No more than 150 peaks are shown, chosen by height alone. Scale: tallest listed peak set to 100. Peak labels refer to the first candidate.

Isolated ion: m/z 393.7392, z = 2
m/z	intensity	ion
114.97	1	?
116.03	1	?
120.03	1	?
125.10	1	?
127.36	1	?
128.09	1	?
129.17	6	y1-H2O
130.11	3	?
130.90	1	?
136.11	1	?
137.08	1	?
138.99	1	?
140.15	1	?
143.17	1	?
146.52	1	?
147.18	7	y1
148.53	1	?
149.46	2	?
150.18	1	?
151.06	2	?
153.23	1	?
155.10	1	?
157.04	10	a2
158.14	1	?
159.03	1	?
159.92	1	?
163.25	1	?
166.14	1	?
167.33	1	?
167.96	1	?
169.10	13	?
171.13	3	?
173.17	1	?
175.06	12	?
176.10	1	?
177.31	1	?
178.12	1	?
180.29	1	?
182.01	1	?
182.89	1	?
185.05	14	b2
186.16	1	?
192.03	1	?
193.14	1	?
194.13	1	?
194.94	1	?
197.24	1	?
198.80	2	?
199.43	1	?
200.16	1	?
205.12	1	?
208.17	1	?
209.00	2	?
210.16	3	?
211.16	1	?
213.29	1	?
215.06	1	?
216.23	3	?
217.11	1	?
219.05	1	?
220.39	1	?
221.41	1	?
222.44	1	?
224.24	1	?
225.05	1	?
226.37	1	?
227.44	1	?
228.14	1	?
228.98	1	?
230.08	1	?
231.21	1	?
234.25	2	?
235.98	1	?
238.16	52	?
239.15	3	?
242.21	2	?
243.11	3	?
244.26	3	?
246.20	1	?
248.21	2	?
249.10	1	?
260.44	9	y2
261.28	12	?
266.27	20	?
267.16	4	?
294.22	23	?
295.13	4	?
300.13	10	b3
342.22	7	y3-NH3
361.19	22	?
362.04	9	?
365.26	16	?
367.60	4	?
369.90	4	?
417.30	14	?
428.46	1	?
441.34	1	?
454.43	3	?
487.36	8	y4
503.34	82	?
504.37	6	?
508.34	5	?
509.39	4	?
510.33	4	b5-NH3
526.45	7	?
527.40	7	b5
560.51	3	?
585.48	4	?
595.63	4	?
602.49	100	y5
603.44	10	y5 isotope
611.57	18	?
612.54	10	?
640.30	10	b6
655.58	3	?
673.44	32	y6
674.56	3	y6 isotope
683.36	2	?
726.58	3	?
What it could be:
#1 LADQVLK (good, 95%)
PTMs: none | Calculated mass: 785.4647 Da | Mass error: -1.1 ppm | Matched intensity: 36% | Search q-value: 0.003

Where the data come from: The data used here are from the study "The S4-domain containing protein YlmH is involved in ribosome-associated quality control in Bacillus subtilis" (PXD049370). Species of origin: Bacillus subtilis subsp. subtilis str. 168. Recorded for this sample: strain: 168; material: cells; medium: LB; extract: anti-FLAG affinity pull-down, in-gel tryptic digest. enzyme=trypsin. Data were collected on Q Exactive Plus. Fragment m/z values are accurate only to about 0.5.